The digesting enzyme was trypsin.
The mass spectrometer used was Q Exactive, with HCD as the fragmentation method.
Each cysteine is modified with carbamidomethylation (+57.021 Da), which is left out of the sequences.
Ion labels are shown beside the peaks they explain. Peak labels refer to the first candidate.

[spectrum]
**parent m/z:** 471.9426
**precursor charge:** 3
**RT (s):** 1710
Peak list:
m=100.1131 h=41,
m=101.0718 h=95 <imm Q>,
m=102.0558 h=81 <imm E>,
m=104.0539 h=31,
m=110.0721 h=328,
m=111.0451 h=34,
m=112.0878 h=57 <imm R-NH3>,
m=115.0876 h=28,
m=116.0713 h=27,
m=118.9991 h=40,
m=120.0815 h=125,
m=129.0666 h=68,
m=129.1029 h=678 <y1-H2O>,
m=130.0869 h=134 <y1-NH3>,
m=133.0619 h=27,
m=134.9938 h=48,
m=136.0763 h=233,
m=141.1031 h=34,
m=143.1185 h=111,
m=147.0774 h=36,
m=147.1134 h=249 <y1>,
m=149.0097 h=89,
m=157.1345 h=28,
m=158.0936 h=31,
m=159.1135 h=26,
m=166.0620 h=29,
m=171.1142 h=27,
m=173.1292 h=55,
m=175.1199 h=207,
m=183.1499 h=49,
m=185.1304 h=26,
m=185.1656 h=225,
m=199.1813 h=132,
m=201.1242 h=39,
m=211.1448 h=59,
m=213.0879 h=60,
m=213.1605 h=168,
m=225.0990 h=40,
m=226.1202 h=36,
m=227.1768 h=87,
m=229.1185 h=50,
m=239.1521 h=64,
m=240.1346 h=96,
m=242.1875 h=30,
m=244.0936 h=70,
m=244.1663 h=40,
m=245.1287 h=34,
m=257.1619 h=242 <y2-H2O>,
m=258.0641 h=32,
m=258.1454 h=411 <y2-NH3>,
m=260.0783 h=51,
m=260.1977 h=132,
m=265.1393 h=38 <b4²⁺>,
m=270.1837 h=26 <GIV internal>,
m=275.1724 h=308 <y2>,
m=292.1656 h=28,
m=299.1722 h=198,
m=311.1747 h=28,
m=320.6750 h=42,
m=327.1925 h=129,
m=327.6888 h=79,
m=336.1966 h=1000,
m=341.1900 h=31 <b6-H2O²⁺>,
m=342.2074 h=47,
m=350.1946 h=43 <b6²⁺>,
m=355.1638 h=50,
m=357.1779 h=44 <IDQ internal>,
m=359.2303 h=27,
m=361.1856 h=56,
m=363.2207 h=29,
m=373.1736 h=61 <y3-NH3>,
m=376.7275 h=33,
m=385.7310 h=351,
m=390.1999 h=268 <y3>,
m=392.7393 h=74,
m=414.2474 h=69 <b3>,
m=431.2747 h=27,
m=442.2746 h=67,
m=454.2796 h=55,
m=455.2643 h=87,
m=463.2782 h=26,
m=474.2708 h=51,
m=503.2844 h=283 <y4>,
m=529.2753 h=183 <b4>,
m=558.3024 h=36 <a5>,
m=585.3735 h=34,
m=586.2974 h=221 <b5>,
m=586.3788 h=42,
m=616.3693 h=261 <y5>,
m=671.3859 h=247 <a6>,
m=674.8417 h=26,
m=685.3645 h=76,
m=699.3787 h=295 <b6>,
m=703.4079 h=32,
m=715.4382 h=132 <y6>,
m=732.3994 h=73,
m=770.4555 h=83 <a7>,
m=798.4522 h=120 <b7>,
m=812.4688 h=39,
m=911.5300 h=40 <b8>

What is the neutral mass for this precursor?
1412.806 Da [(m/z − 1.00728) × 3].

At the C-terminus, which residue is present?
Lysine, symbol K.

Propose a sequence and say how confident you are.
RKEDGIVLIDQK
Match confidence: high, 99%